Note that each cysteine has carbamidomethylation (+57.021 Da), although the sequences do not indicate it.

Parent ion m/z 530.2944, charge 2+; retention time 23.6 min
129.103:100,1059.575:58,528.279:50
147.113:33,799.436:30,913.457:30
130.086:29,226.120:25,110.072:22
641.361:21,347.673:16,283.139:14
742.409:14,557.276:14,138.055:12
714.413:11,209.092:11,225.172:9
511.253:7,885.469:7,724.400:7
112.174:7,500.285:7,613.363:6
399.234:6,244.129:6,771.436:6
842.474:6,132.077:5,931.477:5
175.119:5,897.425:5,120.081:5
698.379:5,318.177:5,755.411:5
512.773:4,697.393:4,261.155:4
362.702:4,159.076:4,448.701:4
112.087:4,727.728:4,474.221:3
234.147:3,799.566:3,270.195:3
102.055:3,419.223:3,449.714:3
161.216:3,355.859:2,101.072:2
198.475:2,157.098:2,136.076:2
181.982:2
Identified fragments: 129.10 is y1-H2O+, 1059.58 is parent+, 528.28 is b4+, 147.11 is y1+, 799.44 is b7+, 130.09 is y1-NH3+, 641.36 is b5+, 742.41 is b6+, 714.41 is a6+, 511.25 is b4-NH3+, 885.47 is y8-H2O+, 724.40 is b6-H2O+, 500.29 is a4+, 613.36 is a5+, 399.23 is b3+, 244.13 is y2-NH3+, 771.44 is a7+, 318.18 is y3+, 261.16 is y2+, 362.70 is b6-H2O++, 112.09 is immonium R-NH3, 270.20 is b2+, 102.06 is immonium E, 419.22 is y4+
Best candidate: RIEELTGNK
Chance of being right: 99%
Share of listed intensity explained: 63%
Protein: (R)-2-hydroxyglutaryl-CoA dehydratase subunit beta (TPE_0431, S5ZK33)

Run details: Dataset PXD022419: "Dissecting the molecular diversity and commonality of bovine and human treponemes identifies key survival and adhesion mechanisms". Sample details: organism: Treponema pedis; material: cell pellet. Enzyme: trypsin. Spectra from Q Exactive.